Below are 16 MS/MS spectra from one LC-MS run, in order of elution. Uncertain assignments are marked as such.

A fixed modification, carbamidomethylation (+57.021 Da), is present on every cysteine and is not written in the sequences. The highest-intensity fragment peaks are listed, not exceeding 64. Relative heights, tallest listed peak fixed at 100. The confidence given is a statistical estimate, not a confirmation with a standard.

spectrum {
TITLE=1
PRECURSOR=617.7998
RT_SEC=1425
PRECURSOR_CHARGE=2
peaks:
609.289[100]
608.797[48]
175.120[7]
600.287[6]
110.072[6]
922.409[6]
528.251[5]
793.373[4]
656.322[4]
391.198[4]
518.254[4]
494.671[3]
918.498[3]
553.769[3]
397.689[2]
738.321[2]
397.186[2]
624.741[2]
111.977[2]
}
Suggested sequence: QALEHQHSER
Confidence in the match: 99%
Other candidates: -
Formula: C50H79N19O18; Precursor mass error: +0.0 ppm; Source protein: Response regulator (PP_2942, Q88IQ7); Organism: Pseudomonas putida; Order not fixed by the main ion series: S8-E9
Assignments: {"parent-NH3 2+": 609.289, "parent-H2O 2+": 608.797, "y1": 175.120, "immonium H": 110.072, "y7": 922.409, "y4": 528.251, "y6": 793.373, "y5": 656.322, "y3": 391.198, "y8 2+": 518.254, "y9 2+": 553.769, "y6 2+": 397.186}

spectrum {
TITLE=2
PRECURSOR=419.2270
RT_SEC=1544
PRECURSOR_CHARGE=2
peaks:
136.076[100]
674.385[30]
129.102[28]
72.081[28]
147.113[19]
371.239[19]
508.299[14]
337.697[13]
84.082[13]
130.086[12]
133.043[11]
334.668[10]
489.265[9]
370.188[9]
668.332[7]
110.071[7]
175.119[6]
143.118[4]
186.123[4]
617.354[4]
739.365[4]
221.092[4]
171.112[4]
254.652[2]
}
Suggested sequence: YGKDQVK
Confidence in the match: 95%
Other candidates: -
Formula: C37H60N10O12; Precursor mass error: +0.3 ppm; Source protein: Catalase-peroxidase (katG, Q88GQ0); Organism: Pseudomonas putida; Order not fixed by the main ion series: D4-V6
Assignments: {"immonium Y": 136.076, "y6": 674.385, "y1-H2O": 129.102, "immonium V": 72.081, "y1": 147.113, "y6 2+": 337.697, "immonium K-NH3": 84.082, "y1-NH3": 130.086, "y4": 489.265, "int GK": 186.123, "y5": 617.354, "b2": 221.092}
Likely also present: VACHPVR (2+, m/z 419.72): b2 171.112, y1 175.119, y3 371.239, y4 508.299, y5 668.332, y6 739.365

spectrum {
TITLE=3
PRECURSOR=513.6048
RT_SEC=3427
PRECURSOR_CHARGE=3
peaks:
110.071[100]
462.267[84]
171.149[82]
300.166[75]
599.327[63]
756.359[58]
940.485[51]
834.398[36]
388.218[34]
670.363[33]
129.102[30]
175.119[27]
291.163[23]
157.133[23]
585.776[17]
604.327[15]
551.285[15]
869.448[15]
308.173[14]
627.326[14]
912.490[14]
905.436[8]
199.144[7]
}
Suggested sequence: ALGRNDELAHSSIR
Confidence in the match: 90%
Other candidates: -
Formula: C63H107N23O22; Precursor mass error: -2.3 ppm; Source protein: Cysteine desulfurase IscS (iscS, Q88PK8); Organism: Pseudomonas putida; Order not fixed by the main ion series: A1-D6, S11-I13
Assignments: {"immonium H": 110.071, "y4": 462.267, "y5 2+": 300.166, "y5": 599.327, "b7": 756.359, "b9": 940.485, "y6": 670.363, "y1": 175.119, "y5-H2O 2+": 291.163, "a2": 157.133, "b8": 869.448, "b6": 627.326, "y8": 912.490}

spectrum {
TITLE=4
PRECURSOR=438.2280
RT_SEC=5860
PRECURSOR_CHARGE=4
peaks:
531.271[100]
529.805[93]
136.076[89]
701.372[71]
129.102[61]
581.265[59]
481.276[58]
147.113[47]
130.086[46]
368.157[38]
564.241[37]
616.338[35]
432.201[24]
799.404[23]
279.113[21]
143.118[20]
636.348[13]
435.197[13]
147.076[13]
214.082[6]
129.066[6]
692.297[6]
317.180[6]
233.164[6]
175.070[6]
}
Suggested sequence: YRDEQPPRVADYIK
Confidence in the match: 90%
Other candidates: -
Formula: C78H120N22O24; Precursor mass error: -1.0 ppm; Source protein: Diaminopimelate decarboxylase (lysA-II, Q88CF4); Organism: Pseudomonas putida; Order not fixed by the main ion series: Y1-D3, P7-I13
Assignments: {"y9 2+": 529.805, "immonium Y": 136.076, "y1-H2O": 129.102, "y8 2+": 481.276, "y1": 147.113, "y1-NH3": 130.086, "b4": 564.241, "int PPRVAD": 636.348, "b3": 435.197, "b5": 692.297}

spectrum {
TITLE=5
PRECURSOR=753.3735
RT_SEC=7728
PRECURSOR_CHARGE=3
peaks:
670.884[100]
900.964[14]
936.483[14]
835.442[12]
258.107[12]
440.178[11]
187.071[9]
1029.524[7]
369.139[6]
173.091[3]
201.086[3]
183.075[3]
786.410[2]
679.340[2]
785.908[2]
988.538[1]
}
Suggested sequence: EAGEAMVDDPRVPLVSATGSTR
Confidence in the match: 90%
Other candidates: -
Formula: C93H156N28O35S; Precursor mass error: -1.0 ppm; Source protein: aldehyde dehydrogenase (NAD(+)) (amaB, Q88CC3); Organism: Pseudomonas putida; Order not fixed by the main ion series: E1-A2, P10-V12, P13-V15, S16-R22
Assignments: {"y13 2+": 670.884, "y17 2+": 900.964, "y18 2+": 936.483, "y16 2+": 835.442, "b3": 258.107, "b5-H2O": 440.178, "int GE": 187.071, "b4-H2O": 369.139, "a2": 173.091, "b2": 201.086, "b2-H2O": 183.075, "y15 2+ 13C": 786.410, "y7": 679.340, "y15 2+": 785.908, "y10": 988.538}

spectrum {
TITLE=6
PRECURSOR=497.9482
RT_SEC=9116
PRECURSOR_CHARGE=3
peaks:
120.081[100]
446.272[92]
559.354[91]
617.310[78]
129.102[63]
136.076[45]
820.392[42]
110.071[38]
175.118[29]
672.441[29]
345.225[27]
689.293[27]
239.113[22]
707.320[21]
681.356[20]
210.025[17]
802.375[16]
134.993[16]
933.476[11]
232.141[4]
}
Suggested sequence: AHPQDASLLLTLGR
Confidence in the match: 99%
Other candidates: -
Formula: C65H110N20O20; Precursor mass error: +1.5 ppm; Source protein: Heme biosynthesis protein (PP_0189, Q88RE2); Organism: Pseudomonas putida; Order not fixed by the main ion series: A1-S7
Assignments: {"y4": 446.272, "y5": 559.354, "b8": 820.392, "immonium H": 110.071, "y1": 175.118, "y6": 672.441, "y3": 345.225, "b7-H2O": 689.293, "b7": 707.320, "b8-H2O": 802.375, "b9": 933.476, "y2": 232.141}

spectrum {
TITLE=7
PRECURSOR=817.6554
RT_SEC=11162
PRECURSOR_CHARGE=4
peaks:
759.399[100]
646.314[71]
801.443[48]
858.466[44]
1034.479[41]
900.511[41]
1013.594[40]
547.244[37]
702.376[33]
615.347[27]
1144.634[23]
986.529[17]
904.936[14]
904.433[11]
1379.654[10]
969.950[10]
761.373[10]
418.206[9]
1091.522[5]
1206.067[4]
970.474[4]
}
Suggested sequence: KVEISESGDSSFIKGDQMELTQVLVENER
Confidence in the match: 85%
Other candidates: KVEIAESGDSSFIKGDQM[Oxidation]ELTQVLVENER [5%]
More than one sequence is compatible with the scan.
Formula: C138H227N37O52S; Precursor mass error: -1.6 ppm; Source protein: DNA-directed RNA polymerase subunit beta' (rpoC, Q88QP1); Organism: Pseudomonas putida; Order not fixed by the main ion series: K1-I13, K14-Q17, L20-T21, N27-R29
Assignments, taking the likeliest candidate: {"y6": 759.399, "y5": 646.314, "y7": 858.466, "b19 2+": 1034.479, "y4": 547.244, "y8": 986.529, "b17 2+ 13C": 904.936, "b17 2+": 904.433, "b13": 1379.654, "b18 2+": 969.950, "b21 3+": 761.373, "y3": 418.206}

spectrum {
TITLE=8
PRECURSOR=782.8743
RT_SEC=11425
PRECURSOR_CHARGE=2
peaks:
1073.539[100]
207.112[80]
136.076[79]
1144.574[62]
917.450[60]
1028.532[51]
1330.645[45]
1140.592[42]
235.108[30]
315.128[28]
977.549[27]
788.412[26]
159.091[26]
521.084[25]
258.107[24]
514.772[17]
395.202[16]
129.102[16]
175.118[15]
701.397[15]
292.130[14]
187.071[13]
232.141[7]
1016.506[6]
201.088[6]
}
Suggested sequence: AYGEAGVEFFVYGR
Confidence in the match: 99%
Other candidates: -
Formula: C74H101N17O21; Precursor mass error: -1.1 ppm; Source protein: N-succinylarginine dihydrolase (astB, Q88EI5); Organism: Pseudomonas putida; Order not fixed by the main ion series: A1-Y2, F9-V11
Assignments: {"y9": 1073.539, "a2": 207.112, "immonium Y": 136.076, "y10": 1144.574, "y7": 917.450, "y12": 1330.645, "b2": 235.108, "int GEAG": 315.128, "y6": 788.412, "int GEA": 258.107, "y3": 395.202, "y1": 175.118, "b3": 292.130, "int GE": 187.071, "y2": 232.141, "y8": 1016.506, "int EA": 201.088}

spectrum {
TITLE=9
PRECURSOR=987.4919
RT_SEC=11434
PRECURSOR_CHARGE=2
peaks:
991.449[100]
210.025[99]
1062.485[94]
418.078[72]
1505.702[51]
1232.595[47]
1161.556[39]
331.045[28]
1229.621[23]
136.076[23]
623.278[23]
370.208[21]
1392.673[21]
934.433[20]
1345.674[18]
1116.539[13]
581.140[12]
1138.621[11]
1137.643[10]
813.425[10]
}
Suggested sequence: GGLAAVCLAVAGPVDGDEFR
Confidence in the match: 90%
Other candidates: -
Formula: C85H136N24O28S; Precursor mass error: +0.8 ppm; Source protein: Glucokinase (glk, Q88P42); Organism: Pseudomonas putida; Order not fixed by the main ion series: G1-A5, P13-D15, G16-R20
Assignments: {"y9": 991.449, "y10": 1062.485, "y14": 1505.702, "y12": 1232.595, "y11": 1161.556, "y5": 623.278, "b5": 370.208, "y8": 934.433, "y13": 1345.674, "b9": 813.425}

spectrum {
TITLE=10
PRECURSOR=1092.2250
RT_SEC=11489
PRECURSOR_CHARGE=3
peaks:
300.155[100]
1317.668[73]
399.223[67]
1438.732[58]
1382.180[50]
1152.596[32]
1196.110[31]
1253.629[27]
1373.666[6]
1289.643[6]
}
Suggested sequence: DALVIEGADSPYVNFLVARPDNKDSEAIQK
Confidence in the match: 60%
Other candidates: -
Assignments: {"b3": 300.155, "y24 2+": 1317.668, "b4": 399.223, "y26 2+": 1438.732, "y25 2+": 1382.180, "y20 2+": 1152.596, "y21 2+": 1196.110, "y22 2+": 1253.629, "y25-NH3 2+": 1373.666}

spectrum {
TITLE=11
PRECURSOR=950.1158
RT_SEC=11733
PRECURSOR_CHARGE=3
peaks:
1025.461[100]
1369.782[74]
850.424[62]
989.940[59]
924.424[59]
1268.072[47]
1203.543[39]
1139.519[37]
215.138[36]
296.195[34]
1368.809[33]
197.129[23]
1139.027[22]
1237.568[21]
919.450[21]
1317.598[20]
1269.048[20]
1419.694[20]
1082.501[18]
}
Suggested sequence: LTVEENLAMGGFFTDKGDYQEQLDK
Confidence in the match: 90%
Other candidates: -
Formula: C125H190N30O44S; Precursor mass error: -0.6 ppm; Source protein: High-affinity branched-chain amino acid transport ATP-binding protein (livF-I, Q88NR8); Organism: Pseudomonas putida; Order not fixed by the main ion series: L1-T2, N6-L7, G10-Q22, L23-K25
Assignments: {"y18 2+": 1025.461, "y17 2+": 989.940, "y16 2+": 924.424, "y22 2+": 1268.072, "y21 2+": 1203.543, "y20 2+ 13C": 1139.519, "b2": 215.138, "b3-H2O": 296.195, "b2-H2O": 197.129, "y20 2+": 1139.027, "b22 2+": 1237.568, "y23 2+": 1317.598}

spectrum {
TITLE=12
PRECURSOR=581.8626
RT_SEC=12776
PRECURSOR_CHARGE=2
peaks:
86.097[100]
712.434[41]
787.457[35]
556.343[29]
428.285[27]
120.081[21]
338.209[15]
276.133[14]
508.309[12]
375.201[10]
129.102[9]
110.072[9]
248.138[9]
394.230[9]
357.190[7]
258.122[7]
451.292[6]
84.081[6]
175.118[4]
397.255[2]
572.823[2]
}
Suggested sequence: [Gln->pyro-Glu]-QLLLGVGAPLAK
Confidence in the match: 65%
Other candidates: [Gln->pyro-Glu]-QLILGVGAPLAK [20%]
The sequence fits with Ile and with Leu.
Assignments, taking the likeliest candidate: {"immonium L/I": 86.097, "y8": 712.434, "y6": 556.343, "y4": 428.285, "b3": 338.209, "b5": 508.309, "y1-H2O": 129.102, "b4": 451.292, "immonium K-NH3": 84.081}

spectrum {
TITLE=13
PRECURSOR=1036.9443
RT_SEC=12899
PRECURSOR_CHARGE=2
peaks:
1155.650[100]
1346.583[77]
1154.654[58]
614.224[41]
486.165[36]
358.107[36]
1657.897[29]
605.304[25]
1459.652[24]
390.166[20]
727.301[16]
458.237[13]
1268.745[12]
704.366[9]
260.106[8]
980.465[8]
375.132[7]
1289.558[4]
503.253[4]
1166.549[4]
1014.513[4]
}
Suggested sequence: [Gln->pyro-Glu]-QDMQQLGCDFYVFSSHK
Confidence in the match: 99%
Other candidates: -
Formula: C91H129N23O29S2; Precursor mass error: -1.3 ppm; Source protein: Probable cysteine desulfurase (csdA, Q9Z408); Organism: Pseudomonas putida; Order not fixed by the main ion series: Q1-M3, C8-D9, F10-Y11, S14-K17
Assignments: {"y11": 1346.583, "b5": 614.224, "b4": 486.165, "b3": 358.107, "y5": 605.304, "y12": 1459.652, "b6": 727.301, "y4": 458.237, "y6": 704.366, "int MQ": 260.106, "int DMQ": 375.132, "y10": 1289.558, "y8": 1014.513}

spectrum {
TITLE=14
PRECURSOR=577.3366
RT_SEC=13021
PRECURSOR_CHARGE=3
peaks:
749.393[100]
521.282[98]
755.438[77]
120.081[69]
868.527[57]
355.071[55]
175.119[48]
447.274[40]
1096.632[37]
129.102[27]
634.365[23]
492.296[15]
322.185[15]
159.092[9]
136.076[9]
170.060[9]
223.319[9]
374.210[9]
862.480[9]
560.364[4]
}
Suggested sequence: VLDRTGLILDIFAQR
Confidence in the match: 70%
Other candidates: VIDRTGLILDIFAQR [30%]
The sequence fits with Ile and with Leu.
Assignments, taking the likeliest candidate: {"y6": 749.393, "y4": 521.282, "b7": 755.438, "immonium F": 120.081, "b8": 868.527, "y1": 175.119, "b10": 1096.632, "y5": 634.365, "y3": 374.210, "y7": 862.480}

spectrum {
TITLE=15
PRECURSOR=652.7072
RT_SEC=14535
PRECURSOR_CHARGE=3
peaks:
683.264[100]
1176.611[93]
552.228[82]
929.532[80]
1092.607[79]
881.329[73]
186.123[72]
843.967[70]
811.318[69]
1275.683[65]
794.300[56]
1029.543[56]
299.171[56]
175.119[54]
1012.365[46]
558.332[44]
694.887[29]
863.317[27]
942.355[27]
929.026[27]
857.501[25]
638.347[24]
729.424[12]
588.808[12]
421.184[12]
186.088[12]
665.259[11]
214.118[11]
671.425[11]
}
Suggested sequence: VGLGQLIVFGDWISRPAK
Confidence in the match: 99%
Other candidates: -
Formula: C92H146N24O23; Precursor mass error: +0.3 ppm; Source protein: GST N-terminal domain-containing protein (PP_1822, Q88LV5); Organism: Pseudomonas putida; Order not fixed by the main ion series: G2-L3, G4-L6, G10-D11, S14-K18
Assignments: {"y10": 1176.611, "y15 2+": 843.967, "y11": 1275.683, "y9": 1029.543, "int LGQ": 299.171, "y5": 558.332, "y12 2+": 694.887, "y17 2+": 929.026, "y7": 857.501, "y11 2+": 638.347, "y10 2+": 588.808, "y6": 671.425}

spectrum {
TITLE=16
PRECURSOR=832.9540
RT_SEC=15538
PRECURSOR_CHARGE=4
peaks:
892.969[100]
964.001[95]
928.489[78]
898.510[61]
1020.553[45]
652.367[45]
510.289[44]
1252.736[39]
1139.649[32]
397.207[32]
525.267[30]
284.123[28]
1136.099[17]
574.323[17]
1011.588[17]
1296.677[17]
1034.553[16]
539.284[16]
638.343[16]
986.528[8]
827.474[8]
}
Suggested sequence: AAPADLLPAVEQLLAAGCDSIIQIAAGDKLAPR
Confidence in the match: 90%
Other candidates: -
Formula: C146H246N40O46S; Precursor mass error: +0.2 ppm; Source protein: Glycosyl transferase, group 2 family protein (PP_1792, Q88LY4); Organism: Pseudomonas putida; Order not fixed by the main ion series: A1-L6, P8-L13, G17-I21, A26-R33
Assignments: {"y17 2+": 892.969, "y19 2+": 964.001, "y18 2+": 928.489, "y9": 898.510, "y20 2+": 1020.553, "b7": 652.367, "int PADLL": 510.289, "y12": 1252.736, "y11": 1139.649, "int PADL": 397.207, "int PAVEQ": 525.267, "int PAD": 284.123, "y10": 1011.588, "b6": 539.284, "y8": 827.474}

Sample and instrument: In terms of species, the sample is from Pseudomonas putida KT2440. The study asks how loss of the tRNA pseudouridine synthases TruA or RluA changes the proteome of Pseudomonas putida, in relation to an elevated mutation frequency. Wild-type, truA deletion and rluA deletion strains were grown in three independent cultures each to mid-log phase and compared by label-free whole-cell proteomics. Sample conditions: strain: PaW85 (KT2440 isogenic); material: whole cells; genotype: truA deletion; medium: M9 glucose + casamino acids; time: mid-log phase. Enzyme used for proteolysis: trypsin. The instrument in this experiment was LTQ Orbitrap XL.